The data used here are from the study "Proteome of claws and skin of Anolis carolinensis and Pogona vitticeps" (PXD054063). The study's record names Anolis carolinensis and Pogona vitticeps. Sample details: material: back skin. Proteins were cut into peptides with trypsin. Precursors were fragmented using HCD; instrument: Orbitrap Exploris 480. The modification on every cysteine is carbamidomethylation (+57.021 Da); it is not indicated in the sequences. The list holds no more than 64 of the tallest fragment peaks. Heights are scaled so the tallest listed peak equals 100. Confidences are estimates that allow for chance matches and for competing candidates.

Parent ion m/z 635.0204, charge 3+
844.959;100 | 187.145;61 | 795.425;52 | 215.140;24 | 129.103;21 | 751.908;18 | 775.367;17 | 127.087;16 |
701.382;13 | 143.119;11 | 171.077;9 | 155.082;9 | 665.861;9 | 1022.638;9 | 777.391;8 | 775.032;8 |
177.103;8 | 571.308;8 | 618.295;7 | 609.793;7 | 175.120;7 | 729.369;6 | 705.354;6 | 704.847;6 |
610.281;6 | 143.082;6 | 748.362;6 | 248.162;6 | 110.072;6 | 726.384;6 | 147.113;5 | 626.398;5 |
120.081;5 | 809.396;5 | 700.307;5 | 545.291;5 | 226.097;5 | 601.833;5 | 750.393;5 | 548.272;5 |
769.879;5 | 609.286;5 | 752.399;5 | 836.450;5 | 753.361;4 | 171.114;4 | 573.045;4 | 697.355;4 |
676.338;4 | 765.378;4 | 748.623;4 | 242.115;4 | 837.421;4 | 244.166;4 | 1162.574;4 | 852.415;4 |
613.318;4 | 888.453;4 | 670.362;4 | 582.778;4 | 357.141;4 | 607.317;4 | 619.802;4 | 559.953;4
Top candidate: TIVSTAQITQTTQRQAR (confidence 0.90)
Formula: C78H139N27O28; Error: +5.8 ppm; Matched intensity: 48%; Cleavages seen: 7 of 16; From protein: Titin (TTN, A0ABM5EUM0)
Annotated peaks:
y1: 175.120
y9^2: 545.291
y10^2: 601.833
y11^2: 665.861
y13^2: 751.908
y14^2: 795.425
y15^2: 844.959
b2: 215.140
b7: 701.382
y15-17^2: 836.450
a2: 187.145